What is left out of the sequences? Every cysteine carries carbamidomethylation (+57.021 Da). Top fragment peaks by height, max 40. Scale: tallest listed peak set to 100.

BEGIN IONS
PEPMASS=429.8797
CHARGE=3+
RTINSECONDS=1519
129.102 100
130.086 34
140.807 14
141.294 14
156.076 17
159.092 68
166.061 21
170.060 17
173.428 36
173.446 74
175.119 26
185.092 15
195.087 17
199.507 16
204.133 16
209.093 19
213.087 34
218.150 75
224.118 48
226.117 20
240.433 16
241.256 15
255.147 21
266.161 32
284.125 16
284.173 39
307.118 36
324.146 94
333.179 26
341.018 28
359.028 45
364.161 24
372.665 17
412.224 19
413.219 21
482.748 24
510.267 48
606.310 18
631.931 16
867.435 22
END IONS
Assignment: WHPDKNPEHK
Probability correct: 0.99
PTMs: none; Chemical formula: C58H82N18O16; Calculated mass: 1286.6156 Da; Cleavages seen: 5 of 9; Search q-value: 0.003; Species: Mus musculus; Order taken from the database: W1-H2, D4-N6, H9-K10
Marked peaks:
mz,ion
129.102,y1-H2O
324.146,b2
159.092,W immonium
510.267,y4
284.173,y2
130.086,y1-NH3
266.161,y2-H2O
482.748,y8 2+
364.161,internal-PEH
867.435,y7
413.219,y3

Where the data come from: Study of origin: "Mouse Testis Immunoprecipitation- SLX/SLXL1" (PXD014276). The sample was taken from Mus musculus. Protein cleavage by trypsin. Fragmentation was done with HCD.